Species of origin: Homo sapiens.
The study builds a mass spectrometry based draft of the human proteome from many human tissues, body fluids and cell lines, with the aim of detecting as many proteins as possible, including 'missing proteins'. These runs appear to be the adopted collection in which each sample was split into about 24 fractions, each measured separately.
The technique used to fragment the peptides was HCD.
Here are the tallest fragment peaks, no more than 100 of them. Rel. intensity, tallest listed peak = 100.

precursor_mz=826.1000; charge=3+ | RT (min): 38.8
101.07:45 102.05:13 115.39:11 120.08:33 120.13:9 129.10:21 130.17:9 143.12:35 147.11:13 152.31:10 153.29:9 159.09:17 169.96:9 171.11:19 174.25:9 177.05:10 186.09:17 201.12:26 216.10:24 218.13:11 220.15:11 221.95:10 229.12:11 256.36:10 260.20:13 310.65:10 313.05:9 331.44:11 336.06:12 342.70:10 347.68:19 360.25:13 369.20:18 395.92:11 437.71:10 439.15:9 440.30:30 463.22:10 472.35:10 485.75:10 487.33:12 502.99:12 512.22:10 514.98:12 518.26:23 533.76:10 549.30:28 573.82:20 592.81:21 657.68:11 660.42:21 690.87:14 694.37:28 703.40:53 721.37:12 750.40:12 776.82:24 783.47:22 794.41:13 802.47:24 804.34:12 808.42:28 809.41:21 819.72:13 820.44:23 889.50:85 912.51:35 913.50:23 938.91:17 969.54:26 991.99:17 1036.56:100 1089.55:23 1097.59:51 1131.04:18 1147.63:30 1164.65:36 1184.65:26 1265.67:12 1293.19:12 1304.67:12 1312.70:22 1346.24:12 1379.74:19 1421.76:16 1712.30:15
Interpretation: GLLRPM(ox)VEGQSQQFSVSENLLK, probability 0.99
PTMs: oxidation on M6
Error: -0.4 ppm
Matched intensity: 49%
Organism: Homo sapiens
Measured neutral mass: 2475.278 Da
Residues the ladder does not order: G1-L2, L3-R4, P5-M6, S17-E18, N19-L20
Explained peaks:
* 101.07 = imm Q
* 102.05 = imm E
* 120.08 = imm F
* 129.10 = y1-H2O
* 143.12 = a2
* 147.11 = y1
* 171.11 = b2
* 260.20 = y2
* 342.70 = b6++
* 440.30 = b4
* 487.33 = y4
* 549.30 = b10++
* 573.82 = y10-H2O++
* 592.81 = b11++
* 703.40 = y6
* 783.47 = b7
* 794.41 = b14++
* 802.47 = y7
* 820.44 = precursor-NH3+++
* 889.50 = y8
* 912.51 = b8
* 969.54 = b9
* 1036.56 = y9
* 1097.59 = b10
* 1147.63 = y10-NH3
* 1164.65 = y10
* 1379.74 = y12